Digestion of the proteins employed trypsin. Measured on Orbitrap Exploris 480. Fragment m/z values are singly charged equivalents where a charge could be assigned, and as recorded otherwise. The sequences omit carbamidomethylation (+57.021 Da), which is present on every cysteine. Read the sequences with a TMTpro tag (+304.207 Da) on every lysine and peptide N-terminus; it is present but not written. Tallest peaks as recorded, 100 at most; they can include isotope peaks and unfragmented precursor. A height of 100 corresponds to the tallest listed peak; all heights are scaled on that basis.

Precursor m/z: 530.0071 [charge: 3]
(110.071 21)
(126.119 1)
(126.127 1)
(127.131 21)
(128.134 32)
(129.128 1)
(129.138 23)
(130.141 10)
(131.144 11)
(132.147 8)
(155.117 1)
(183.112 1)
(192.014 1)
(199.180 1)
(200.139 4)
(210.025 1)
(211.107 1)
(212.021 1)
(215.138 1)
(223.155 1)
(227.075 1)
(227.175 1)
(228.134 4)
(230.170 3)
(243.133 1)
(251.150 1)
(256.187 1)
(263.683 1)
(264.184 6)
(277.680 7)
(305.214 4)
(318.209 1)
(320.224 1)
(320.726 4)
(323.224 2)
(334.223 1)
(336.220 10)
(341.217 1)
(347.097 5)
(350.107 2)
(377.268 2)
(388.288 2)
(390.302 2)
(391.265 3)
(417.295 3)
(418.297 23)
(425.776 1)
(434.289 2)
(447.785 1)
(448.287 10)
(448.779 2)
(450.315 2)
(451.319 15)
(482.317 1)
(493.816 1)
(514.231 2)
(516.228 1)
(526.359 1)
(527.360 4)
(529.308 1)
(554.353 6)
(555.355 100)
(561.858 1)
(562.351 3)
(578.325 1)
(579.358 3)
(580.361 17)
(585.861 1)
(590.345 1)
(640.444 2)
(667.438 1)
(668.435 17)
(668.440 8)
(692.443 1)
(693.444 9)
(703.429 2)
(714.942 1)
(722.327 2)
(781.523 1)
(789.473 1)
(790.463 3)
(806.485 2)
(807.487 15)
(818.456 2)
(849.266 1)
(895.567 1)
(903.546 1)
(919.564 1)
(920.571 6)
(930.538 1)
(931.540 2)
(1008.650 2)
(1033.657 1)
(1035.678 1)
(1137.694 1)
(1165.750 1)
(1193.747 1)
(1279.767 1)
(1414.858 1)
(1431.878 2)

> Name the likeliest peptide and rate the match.
IHIINLEK - 0.99

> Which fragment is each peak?
| m/z | ion |
|---|---|
| 110.071 | imm. H |
| 126.119 | tag reporter |
| 126.127 | tag reporter |
| 127.131 | tag reporter |
| 128.134 | tag reporter |
| 129.128 | tag reporter |
| 129.138 | tag reporter |
| 130.141 | tag reporter |
| 131.144 | tag reporter |
| 132.147 | tag reporter |
| 199.180 | II-CO internal |
| 200.139 | IN-CO internal |
| 215.138 | LE-CO internal |
| 223.155 | HI-CO internal |
| 227.175 | II internal |
| 228.134 | IN internal |
| 243.133 | LE internal |
| 251.150 | HI internal |
| 305.214 | tag ion |
| 341.217 | IIN internal |
| 390.302 | a1 |
| 391.265 | b4^2+ |
| 418.297 | b1 |
| 434.289 | y1-NH3 |
| 448.287 | b5^2+ |
| 451.319 | y1 |
| 527.360 | a2 |
| 555.355 | b2 |
| 562.351 | y2-H2O |
| 580.361 | y2 |
| 585.861 | y7^2+ |
| 640.444 | a3 |
| 668.440 | b3 |
| 693.444 | y3 |
| 781.523 | b4 |
| 789.473 | y4-H2O |
| 790.463 | y4-NH3 |
| 807.487 | y4 |
| 895.567 | b5 |
| 903.546 | y5-NH3 |
| 920.571 | y5 |
| 1008.650 | b6 |
| 1033.657 | y6 |
| 1137.694 | b7 |

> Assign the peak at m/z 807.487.
The annotation at m/z 807.487 is y4, which stands for the last 4 residues (NLEK), charge 1+.

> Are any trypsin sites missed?
Zero missed sites.

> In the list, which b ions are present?
b1, b2, b3, b4, b5, b6 and b7.

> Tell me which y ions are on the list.
y1, y2, y3, y4, y5, y6 and y7.